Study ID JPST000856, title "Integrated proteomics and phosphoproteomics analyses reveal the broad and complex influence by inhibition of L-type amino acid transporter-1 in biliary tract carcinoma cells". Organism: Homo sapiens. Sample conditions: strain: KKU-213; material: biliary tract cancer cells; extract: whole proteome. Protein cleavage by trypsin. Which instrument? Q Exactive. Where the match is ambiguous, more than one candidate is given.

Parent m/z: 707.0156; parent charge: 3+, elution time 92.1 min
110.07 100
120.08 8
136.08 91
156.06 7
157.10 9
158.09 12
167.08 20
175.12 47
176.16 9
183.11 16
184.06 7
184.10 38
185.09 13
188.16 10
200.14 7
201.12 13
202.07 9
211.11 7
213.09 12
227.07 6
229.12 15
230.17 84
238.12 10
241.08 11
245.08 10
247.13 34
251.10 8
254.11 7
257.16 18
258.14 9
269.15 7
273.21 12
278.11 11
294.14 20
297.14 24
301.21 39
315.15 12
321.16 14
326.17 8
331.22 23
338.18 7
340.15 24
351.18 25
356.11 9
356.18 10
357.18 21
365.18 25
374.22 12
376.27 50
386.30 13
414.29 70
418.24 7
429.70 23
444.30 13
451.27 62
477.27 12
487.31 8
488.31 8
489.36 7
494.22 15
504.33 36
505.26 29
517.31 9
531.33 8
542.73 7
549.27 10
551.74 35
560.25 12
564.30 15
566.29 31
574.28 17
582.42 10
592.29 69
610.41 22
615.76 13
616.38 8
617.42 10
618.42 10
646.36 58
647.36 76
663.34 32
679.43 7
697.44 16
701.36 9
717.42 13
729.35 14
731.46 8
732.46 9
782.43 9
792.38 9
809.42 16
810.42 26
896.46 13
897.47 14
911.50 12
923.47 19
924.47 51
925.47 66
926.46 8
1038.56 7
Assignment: (tmt)-SGMSHEEDQLIPN(deam)LYR
Posterior probability: 99%
Could also be: none
Modifications: a TMT 6/10/11-plex tag on the N-terminus and deamidation on N13 | Molecular formula: C88[13C]4H144N23[15N]O31S | Matched intensity: 40% | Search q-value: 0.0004 | Stretches of unproven order: S1-G2
Interpreted peaks: 110.07 (imm H), 136.08 (imm Y), 158.09 (y1-NH3), 175.12 (y1), 230.17 (tag ion), 321.16 (y2-NH3), 326.17 (int. IPN(deam)), 338.18 (y2), 356.18 (b5-H2O²⁺), 357.18 (int. DQL), 365.18 (b5²⁺), 374.22 (b2), 429.70 (b6²⁺), 451.27 (y3), 477.27 (a3), 494.22 (b7²⁺), 505.26 (b3), 542.73 (b8-H2O²⁺), 549.27 (y4-NH3), 551.74 (b8²⁺), 564.30 (a4), 566.29 (y4), 574.28 (b4-H2O), 592.29 (b4), 615.76 (b9²⁺), 663.34 (y5), 701.36 (a5), 729.35 (b5)